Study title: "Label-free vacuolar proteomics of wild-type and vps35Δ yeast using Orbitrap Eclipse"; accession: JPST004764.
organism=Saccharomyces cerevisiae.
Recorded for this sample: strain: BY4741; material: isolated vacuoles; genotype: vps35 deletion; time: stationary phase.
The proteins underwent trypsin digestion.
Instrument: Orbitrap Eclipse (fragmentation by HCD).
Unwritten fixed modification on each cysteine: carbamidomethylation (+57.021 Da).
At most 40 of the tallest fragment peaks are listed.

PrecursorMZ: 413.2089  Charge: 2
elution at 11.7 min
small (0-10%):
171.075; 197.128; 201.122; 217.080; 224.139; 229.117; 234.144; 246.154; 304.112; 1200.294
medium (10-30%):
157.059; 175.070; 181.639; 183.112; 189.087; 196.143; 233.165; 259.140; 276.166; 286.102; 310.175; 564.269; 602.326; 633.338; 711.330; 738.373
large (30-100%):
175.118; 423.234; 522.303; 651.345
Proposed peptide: SSEVFTR (confident, 99%)
Mods: none
Monoisotopic mass: 824.4028 Da
Bonds covered: 6 of 6
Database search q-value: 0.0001
Protein match: TATA-binding protein-associated factor MOT1 (MOT1, P32333)
Position in protein: 1107-1113
Order not shown by the fragments: none
Fragment assignments:
423.234 → y3
522.303 → y4
651.345 → y5
175.118 → y1
286.102 → b3-H2O
276.166 → y2
738.373 → y6
175.070 → b2
157.059 → b2-H2O
633.338 → y5-H2O
189.087 → int(SE-CO)
259.140 → y2-NH3
217.080 → int(SE)
304.112 → b3
229.117 → int(EV)
201.122 → int(EV-CO)